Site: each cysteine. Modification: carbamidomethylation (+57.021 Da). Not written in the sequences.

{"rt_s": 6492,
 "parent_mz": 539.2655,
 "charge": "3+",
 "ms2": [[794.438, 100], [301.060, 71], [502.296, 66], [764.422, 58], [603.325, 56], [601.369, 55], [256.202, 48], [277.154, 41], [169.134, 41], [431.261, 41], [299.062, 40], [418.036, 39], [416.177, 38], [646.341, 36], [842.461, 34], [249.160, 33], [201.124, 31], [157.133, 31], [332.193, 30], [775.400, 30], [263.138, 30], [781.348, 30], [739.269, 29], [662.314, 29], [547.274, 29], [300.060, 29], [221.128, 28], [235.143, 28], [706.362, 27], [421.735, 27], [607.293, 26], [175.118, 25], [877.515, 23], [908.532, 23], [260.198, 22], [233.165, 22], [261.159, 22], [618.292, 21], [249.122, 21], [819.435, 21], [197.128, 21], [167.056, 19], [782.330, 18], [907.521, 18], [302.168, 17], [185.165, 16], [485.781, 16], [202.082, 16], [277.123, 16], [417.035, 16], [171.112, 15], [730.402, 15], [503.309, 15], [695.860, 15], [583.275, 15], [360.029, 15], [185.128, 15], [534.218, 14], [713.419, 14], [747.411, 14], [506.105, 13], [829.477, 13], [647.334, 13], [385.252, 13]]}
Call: NSDVYCIYVAVGQK
Chance of being right: 99%
Also possible: none close
PTMs: only the fixed ones; Chemical formula: C71H110N18O23S; Calculated monoisotopic mass: 1614.7712 Da; Matched intensity: 21%; Cleavages seen: 8 of 13; From protein: ATP synthase subunit alpha (atpA, O66907); Location: 189-202; Species: Aquifex aeolicus; Precursor neutral mass: 1614.775 Da
Annotation:
502.296	y5
764.422	y7
601.369	y6
431.261	y4
416.177	b4
332.193	y3
739.269	b6
877.515	y8
202.082	b2
747.411	y7-NH3

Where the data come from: In terms of species, the sample is from Aquifex aeolicus. Experimental condition: strain: VF5; material: cells; medium: SME mineral medium with H2/CO2 and thiosulfate; time: late exponential phase; extract: soluble fraction. The protease here was trypsin. Instrument and fragmentation method: Q Exactive, HCD.